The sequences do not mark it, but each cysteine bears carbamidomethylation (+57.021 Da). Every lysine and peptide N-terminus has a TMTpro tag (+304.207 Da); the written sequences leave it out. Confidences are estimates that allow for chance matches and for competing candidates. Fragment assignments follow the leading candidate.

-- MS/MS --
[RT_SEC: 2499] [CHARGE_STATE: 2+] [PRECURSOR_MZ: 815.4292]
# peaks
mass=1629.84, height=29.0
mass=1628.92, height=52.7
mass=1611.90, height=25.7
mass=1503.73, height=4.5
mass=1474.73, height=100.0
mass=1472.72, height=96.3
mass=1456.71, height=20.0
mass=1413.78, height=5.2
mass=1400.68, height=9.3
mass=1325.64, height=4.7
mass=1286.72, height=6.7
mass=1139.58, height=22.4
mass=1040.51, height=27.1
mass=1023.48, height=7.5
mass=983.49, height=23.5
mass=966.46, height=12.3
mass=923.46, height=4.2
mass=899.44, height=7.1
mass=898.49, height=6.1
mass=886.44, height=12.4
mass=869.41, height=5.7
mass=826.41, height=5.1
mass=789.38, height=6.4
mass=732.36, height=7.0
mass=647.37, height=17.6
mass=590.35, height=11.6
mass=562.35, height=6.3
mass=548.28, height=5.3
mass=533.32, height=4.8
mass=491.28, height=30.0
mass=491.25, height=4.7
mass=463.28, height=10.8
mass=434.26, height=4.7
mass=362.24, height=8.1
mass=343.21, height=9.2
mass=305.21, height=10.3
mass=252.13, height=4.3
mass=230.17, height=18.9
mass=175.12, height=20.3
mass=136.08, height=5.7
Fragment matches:
- 175.12: y1
- 252.13: internal-GPP
- 305.21: tag ion
- 362.24: b1
- 463.28: a2
- 491.25: y5
- 491.28: b2
- 548.28: y6
- 562.35: a3
- 590.35: b3
- 647.37: b4
- 732.36: y8
- 789.38: y9
- 869.41: y10-NH3
- 886.44: y10
- 898.49: b7
- 966.46: y11-NH3
- 983.49: y11
- 1023.48: y12-NH3
- 1040.51: y12
- 1629.84: p
Peptide matches:
#1 GEVGPPGPSGSTGAR (99%)
Modified residues: only the fixed ones | Formula: C62[13C]7H113N19[15N]2O24 | Theoretical neutral mass: 1628.8443 Da | Error: -0.3 ppm | Intensity explained: 40% | Taxon: Mus musculus | Stretches of unproven order: P8-S9, S11-A14

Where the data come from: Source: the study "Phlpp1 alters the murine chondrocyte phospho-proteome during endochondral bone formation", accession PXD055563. Organism: Mus musculus. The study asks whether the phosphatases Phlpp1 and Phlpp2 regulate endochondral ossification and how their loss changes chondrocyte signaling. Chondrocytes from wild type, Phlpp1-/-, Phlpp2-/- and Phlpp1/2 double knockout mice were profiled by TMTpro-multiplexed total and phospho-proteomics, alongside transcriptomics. Conditions of this sample: material: chondrocytes; extract: total protein (unenriched); fraction: 05. Enzyme: trypsin. Data acquired on Orbitrap Fusion Lumos.